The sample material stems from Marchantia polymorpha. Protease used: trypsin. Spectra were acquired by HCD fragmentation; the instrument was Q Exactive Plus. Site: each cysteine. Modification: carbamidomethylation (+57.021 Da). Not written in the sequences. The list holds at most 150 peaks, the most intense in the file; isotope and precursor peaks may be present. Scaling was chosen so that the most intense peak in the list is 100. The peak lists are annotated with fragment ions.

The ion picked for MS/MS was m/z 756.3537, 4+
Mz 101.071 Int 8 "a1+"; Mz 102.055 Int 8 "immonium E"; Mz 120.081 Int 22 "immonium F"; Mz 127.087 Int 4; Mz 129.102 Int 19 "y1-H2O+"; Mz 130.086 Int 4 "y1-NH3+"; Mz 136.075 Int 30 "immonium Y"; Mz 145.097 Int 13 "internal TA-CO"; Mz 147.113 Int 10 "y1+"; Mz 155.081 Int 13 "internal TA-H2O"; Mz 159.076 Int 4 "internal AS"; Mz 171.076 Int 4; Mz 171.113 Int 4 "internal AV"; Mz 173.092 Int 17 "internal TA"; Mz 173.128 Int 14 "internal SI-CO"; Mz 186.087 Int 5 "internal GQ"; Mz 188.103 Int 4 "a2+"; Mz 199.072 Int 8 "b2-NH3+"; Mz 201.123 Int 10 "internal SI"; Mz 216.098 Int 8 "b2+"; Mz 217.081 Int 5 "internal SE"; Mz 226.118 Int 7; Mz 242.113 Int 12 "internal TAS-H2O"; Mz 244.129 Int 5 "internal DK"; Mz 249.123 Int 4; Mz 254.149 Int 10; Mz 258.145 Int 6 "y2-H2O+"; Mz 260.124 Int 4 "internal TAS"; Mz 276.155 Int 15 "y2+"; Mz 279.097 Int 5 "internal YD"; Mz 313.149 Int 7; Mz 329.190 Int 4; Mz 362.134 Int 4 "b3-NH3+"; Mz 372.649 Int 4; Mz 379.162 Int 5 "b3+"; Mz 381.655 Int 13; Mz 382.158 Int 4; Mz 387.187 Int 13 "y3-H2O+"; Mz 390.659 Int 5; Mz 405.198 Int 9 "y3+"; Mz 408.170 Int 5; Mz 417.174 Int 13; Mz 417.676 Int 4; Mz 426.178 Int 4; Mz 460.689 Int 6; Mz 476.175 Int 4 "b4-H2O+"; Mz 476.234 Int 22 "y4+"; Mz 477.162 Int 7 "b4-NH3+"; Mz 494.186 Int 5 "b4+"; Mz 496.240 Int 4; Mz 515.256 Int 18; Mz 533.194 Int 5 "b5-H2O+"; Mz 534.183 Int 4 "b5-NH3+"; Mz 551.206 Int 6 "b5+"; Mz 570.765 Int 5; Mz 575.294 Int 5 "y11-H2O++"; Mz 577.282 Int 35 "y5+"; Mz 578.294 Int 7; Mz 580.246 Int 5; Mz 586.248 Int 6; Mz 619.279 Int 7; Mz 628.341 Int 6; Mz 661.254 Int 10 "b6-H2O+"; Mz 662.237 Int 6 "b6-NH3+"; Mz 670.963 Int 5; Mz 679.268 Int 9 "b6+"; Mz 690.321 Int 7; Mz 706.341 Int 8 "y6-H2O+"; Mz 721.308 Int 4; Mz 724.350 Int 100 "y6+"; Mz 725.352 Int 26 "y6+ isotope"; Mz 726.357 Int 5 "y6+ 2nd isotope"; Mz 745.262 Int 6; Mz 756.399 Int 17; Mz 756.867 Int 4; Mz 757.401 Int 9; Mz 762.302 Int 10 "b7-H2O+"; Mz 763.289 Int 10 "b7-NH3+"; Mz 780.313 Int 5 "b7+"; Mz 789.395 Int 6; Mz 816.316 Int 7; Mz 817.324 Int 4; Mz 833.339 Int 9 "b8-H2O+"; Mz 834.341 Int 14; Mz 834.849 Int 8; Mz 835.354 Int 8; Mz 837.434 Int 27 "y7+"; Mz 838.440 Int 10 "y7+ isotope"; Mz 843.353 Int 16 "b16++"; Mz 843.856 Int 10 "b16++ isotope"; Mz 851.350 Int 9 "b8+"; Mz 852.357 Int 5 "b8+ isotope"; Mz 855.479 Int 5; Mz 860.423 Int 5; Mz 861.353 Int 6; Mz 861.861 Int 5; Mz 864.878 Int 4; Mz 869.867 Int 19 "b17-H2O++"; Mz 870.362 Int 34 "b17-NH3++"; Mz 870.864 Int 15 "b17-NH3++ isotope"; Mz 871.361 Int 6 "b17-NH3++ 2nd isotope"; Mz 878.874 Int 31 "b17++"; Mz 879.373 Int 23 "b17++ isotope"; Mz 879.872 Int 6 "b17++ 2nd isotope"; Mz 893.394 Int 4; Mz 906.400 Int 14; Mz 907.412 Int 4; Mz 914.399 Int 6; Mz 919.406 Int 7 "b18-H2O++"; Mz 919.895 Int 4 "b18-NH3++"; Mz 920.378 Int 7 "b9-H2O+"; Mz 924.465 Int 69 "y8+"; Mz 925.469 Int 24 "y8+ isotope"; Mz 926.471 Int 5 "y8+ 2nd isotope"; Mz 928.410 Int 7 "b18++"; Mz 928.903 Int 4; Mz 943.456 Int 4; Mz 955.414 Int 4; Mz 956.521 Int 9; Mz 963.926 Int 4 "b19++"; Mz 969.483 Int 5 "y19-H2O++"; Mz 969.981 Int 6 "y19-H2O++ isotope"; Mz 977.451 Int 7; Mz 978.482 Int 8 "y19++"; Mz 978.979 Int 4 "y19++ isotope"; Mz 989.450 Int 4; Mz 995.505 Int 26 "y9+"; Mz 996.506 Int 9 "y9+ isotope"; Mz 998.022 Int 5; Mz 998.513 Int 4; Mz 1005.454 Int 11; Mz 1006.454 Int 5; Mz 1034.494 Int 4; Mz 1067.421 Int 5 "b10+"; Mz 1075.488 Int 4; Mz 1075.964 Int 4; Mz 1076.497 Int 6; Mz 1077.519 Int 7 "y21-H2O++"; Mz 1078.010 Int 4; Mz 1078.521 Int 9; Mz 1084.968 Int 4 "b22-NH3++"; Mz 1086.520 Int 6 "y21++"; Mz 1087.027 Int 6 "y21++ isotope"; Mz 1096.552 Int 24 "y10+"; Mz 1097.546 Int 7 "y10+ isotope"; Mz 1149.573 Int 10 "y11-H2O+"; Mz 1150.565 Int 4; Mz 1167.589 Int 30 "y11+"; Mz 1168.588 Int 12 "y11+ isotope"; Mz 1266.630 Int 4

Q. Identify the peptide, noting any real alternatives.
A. QSYDGQTASEGGFDKNAVATASIFTAEEK
Estimated probability: 99%
Looks chimeric with: FTEKDGIDYAAVTVQLPGGER/3 at m/z 756.05, with b2+ 249.123, y5+ 515.256, y6+ 628.341, y7+ 756.399, y9+ 956.521